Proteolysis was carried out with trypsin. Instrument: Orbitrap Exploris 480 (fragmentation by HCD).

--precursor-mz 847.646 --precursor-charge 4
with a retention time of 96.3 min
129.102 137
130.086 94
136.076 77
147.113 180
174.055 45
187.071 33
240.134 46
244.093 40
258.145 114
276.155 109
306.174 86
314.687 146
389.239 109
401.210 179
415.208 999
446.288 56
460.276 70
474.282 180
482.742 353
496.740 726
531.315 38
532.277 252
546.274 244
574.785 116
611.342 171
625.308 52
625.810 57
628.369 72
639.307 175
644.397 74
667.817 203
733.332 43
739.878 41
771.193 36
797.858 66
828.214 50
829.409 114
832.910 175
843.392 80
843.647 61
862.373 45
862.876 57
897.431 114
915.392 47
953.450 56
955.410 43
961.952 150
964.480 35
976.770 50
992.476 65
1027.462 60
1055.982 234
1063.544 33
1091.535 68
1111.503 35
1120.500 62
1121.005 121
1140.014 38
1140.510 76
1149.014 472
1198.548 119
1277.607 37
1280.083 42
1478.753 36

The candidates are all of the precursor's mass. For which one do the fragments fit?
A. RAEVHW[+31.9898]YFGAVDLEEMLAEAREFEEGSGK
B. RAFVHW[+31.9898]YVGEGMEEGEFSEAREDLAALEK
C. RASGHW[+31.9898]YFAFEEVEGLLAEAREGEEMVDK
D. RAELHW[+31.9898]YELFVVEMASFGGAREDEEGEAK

Option B: RAFVHW[+31.9898]YVGEGMEEGEFSEAREDLAALEK. The matched b and y ions number 2 for A, 35 for B, 1 for C and 1 for D.

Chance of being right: 90%
Annotated peaks: 147.113 y1 +K | 276.155 y2 +E | 389.239 y3 +L | 460.276 y4 +A | 531.315 y5 +A | 644.397 y6 +L | 1478.753 y13 | 739.878 y13^2+ | 832.910 y15^2+ +GE | 897.431 y16^2+ +E | 961.952 y17^2+ +E | 1055.982 y19^2+ +GM | 1120.500 y20^2+ +E | 1149.014 y21^2+ +G | 1198.548 y22^2+ +V | 1280.083 y23^2+ +Y | 474.282 b4 | 611.342 b5 +H | 306.174 b5^2+ | 829.409 b6 +W[+31.9898] | 415.208 b6^2+ | 992.476 b7 +Y | 496.740 b7^2+ | 1091.535 b8 +V | 546.274 b8^2+ | 574.785 b9^2+ +G | 1277.607 b10 +E | 639.307 b10^2+ | 667.817 b11^2+ +G | 733.332 b12^2+ +M | 797.858 b13^2+ +E | 862.373 b14^2+ +E | 955.410 b16^2+ +GE | 915.392 b23^3+ | 976.770 b25^3+ +LA | 129.102 y1-H2O | 130.086 y1-NH3 | 258.145 y2-H2O | 1111.503 y20-H2O^2+ | 1140.014 y21-H2O^2+ | 1140.510 y21-NH3^2+ | 446.288 a4 | 964.480 a7 | 1063.544 a8 | 843.392 prec-NH3^4+ | 187.071 internal-GE | 244.093 internal-GEG | 136.076 imm. Y | 843.647 prec-NH3^4+ isotope | 862.876 b14^2+ isotope | 1121.005 y20^2+ isotope